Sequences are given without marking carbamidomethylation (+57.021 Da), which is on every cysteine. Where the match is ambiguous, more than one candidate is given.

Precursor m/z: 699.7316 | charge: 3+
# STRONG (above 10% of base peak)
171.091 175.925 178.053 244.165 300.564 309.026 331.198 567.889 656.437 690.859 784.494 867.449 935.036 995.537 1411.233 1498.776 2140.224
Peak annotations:
* 244.17 = y2
* 331.20 = y3
* 656.44 = y6
* 784.49 = y7
Best candidate: TKELKPGESETLQLVLSPK
Probability: 60%
Other candidates: n/a
Precursor neutral mass: 2096.173 Da

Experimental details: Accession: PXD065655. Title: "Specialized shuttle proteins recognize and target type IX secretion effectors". Origin (species): Flavobacterium johnsoniae. Sample details: strain: CJ1827 (streptomycin-resistant derivative of ATCC 17061); material: cell lysate; medium: Casitone Yeast Extract (CYE); extract: anti-GFP co-immunoprecipitation after DSSO cross-linking. Protease used: trypsin. The mass spectrometer was Q Exactive Plus. Charge deconvolution was applied to those fragments whose charge was readable.